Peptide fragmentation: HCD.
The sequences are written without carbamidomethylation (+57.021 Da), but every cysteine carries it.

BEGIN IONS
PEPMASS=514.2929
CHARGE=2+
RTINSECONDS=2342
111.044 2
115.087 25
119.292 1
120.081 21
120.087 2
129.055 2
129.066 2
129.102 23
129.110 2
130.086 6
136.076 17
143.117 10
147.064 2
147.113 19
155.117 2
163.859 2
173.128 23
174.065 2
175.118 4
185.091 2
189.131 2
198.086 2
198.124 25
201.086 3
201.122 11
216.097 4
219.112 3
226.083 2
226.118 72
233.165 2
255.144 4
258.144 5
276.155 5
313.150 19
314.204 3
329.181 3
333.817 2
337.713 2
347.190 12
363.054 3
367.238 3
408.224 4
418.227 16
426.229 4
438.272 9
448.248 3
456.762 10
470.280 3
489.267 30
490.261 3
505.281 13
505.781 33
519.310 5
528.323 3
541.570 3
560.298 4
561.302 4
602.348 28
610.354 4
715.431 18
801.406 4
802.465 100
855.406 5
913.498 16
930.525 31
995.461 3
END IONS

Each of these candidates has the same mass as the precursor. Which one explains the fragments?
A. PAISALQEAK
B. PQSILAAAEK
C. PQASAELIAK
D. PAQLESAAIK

B
Matched b and y ions by option: 3 for A, 13 for B, 4 for C and 2 for D.

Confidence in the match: confident, 99%
Fragment ions: 129.102 = y_1-H2O | 130.086 = y_1-NH3 | 147.113 = y_1 | 173.128 = internal SI-CO | 198.086 = internal QS-H2O | 198.124 = a_2 | 201.086 = internal AE | 201.122 = internal SI | 216.097 = internal QS | 226.118 = b_2 | 258.144 = y_2-H2O | 276.155 = y_2 | 313.150 = b_3 | 314.204 = internal SIL | 329.181 = y_3-H2O | 347.190 = y_3 | 408.224 = b_4-H2O | 418.227 = y_4 | 426.229 = b_4 | 456.762 = y_9-H2O 2+ | 489.267 = y_5 | 505.281 = prec-H2O 2+ | 505.781 = prec-NH3 2+ | 602.348 = y_6 | 610.354 = b_6 | 715.431 = y_7 | 802.465 = y_8 | 913.498 = y_9-NH3 | 930.525 = y_9